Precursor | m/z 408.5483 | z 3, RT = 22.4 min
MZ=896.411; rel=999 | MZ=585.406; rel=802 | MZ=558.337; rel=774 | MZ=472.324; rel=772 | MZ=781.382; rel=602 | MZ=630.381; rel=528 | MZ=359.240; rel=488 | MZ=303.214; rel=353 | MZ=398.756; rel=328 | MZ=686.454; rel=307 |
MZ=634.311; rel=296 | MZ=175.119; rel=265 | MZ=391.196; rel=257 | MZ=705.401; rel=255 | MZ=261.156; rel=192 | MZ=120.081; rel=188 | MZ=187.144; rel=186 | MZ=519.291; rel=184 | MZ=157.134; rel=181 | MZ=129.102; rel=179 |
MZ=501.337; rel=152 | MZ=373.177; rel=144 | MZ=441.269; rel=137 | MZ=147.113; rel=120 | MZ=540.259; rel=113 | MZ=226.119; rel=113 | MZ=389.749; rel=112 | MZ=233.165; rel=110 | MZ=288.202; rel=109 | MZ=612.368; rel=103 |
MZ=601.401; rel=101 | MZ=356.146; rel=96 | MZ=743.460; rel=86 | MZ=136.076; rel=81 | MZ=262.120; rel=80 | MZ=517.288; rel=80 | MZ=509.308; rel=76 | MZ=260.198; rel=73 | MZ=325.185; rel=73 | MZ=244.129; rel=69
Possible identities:
* LTLDFDTN(deam)KR [confident]
Mods: deamidation on N8
Calculated monoisotopic mass: 1222.6194 Da
Share of listed intensity explained: 33%
Cleavages seen: 6 of 9
Residues the ladder does not order: L1-L3, T7-N8
Labelled peaks:
120.081 → F immonium
175.119 → y1
187.144 → a2
303.214 → y2
391.196 → y6²⁺
519.291 → y4
634.311 → y5
781.382 → y6
896.411 → y7

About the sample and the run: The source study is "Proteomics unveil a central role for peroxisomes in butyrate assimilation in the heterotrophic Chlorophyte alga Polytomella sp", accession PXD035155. Species: Polytomella sp. SAG 198.80. Experimental condition: strain: SAG 198.80; material: cells; medium: HBP medium with butyrate (1 gC/L); time: exponential growth phase. Digestion of the proteins employed trypsin. Source instrument: Q Exactive HF.